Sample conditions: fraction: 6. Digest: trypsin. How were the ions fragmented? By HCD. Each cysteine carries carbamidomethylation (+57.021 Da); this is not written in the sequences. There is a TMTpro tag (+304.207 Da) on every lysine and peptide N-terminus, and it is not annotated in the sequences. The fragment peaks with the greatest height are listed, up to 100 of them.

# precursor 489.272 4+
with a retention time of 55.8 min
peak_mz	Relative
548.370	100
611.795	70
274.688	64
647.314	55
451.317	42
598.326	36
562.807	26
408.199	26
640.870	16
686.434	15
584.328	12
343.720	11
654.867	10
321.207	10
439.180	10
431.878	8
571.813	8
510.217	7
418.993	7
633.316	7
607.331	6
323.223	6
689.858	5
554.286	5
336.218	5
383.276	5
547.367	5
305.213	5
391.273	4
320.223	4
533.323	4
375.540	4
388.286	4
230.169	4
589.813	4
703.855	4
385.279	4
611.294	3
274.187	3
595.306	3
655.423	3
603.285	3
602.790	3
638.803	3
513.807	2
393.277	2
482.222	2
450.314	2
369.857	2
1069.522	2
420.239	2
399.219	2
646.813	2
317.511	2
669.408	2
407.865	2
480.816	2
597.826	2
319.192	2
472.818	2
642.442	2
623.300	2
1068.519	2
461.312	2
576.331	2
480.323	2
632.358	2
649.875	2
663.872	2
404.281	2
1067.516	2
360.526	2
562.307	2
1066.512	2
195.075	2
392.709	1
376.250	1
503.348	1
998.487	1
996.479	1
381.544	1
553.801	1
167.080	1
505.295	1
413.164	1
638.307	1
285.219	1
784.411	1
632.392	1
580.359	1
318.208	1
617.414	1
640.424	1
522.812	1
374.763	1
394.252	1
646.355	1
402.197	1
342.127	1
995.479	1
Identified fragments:
ion	m/z
y1	451.317
y2	548.370
y2(2+)	274.688
b1	461.312
b2	617.414
b3	784.411
b3(2+)	392.709
b6(2+)	554.286
b6(3+)	369.857
b7(2+)	611.795
b7(3+)	408.199
b8(2+)	647.314
b8(3+)	431.878
b9(2+)	703.855
b3-H3PO4	686.434
b3-H3PO4(2+)	343.720
b6-H3PO4(2+)	505.295
b7-H3PO4(2+)	562.807
b7-H2O(2+)	602.790
b7-NH3(2+)	603.285
b8-H3PO4(2+)	598.326
b8-H2O(2+)	638.307
b8-NH3(2+)	638.803
b9-H3PO4(2+)	654.867
internal PED	342.127
internal PEDA	413.164
internal PPED	439.180
internal PPEDA	510.217
internal PPEDAI	623.300
intact tag	305.213
Matches:
1. RRS(+79.97)PPEDAIPK | almost certain, 99%
Formula: C70[13C]14H143N20[15N]4O26P; Theoretical neutral mass: 1953.0694 Da; Explained intensity: 71%; Bonds covered: 8 of 10; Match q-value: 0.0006; Residues whose order the peaks leave open: P4-E6